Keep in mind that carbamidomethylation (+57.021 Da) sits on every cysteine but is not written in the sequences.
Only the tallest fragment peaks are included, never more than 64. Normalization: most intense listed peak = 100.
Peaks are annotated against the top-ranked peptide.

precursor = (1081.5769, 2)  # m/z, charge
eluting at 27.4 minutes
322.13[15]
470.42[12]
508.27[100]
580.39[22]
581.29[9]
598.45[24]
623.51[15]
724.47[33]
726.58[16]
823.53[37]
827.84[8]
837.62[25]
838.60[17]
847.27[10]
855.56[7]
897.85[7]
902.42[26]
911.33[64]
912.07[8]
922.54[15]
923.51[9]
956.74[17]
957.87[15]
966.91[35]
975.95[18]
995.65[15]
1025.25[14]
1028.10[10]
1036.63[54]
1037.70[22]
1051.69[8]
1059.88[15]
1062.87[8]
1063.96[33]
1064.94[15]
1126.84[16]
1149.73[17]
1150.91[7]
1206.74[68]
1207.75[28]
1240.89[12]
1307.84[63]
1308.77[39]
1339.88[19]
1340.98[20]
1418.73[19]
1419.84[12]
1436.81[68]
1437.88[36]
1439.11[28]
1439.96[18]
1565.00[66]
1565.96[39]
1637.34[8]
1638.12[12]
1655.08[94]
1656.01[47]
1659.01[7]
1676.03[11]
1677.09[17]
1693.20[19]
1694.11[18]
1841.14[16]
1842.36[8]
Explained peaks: 470.42 b4; 508.27 y4; 580.39 b5-18; 581.29 b5-18 13C; 598.45 b5; 623.51 y5; 724.47 y6; 726.58 b6; 823.53 y7; 837.62 b7-18; 847.27 y15^2; 855.56 b7; 911.33 y16^2; 912.07 b17-18^2; 922.54 y8; 923.51 y8 13C; 956.74 b8; 975.95 y17^2; 995.65 b9-18; 1025.25 y18^2; 1036.63 y9; 1037.70 y9 13C; 1126.84 b10; 1149.73 y10; 1150.91 y10 13C; 1206.74 y11; 1207.75 y11 13C; 1240.89 b11; 1307.84 y12; 1308.77 y12 13C; 1339.88 b12; 1418.73 y13-18; 1436.81 y13; 1437.88 y13 13C; 1565.00 y14; 1565.96 y14 13C; 1655.08 b15; 1656.01 b15 13C; 1676.03 y15-17; 1841.14 b17
Sequence: IVEKQKETGLNVVTDGEFR (prob. 0.99)
Modifications: none
Formula: C94H156N26O32
Calculated monoisotopic mass: 2161.1379 Da
Precursor error: +0.6 ppm
Bond coverage: 16 of 18
Protein match: Uncharacterized protein YxjG (yxjG, P42318)
Protein's organism: Bacillus subtilis
Measured neutral mass: 2161.139 Da
Order taken from the database: G16-E17, F18-R19

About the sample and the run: The material is from Bacillus subtilis subsp. subtilis str. 168. Sample details: strain: 168 trp+; material: cells (intracellular proteins); extract: Arg-C digest; method: LTQ Orbitrap Elite, CID. The spectra were recorded with CID fragmentation. Expect fragment mass errors of up to 0.5 m/z.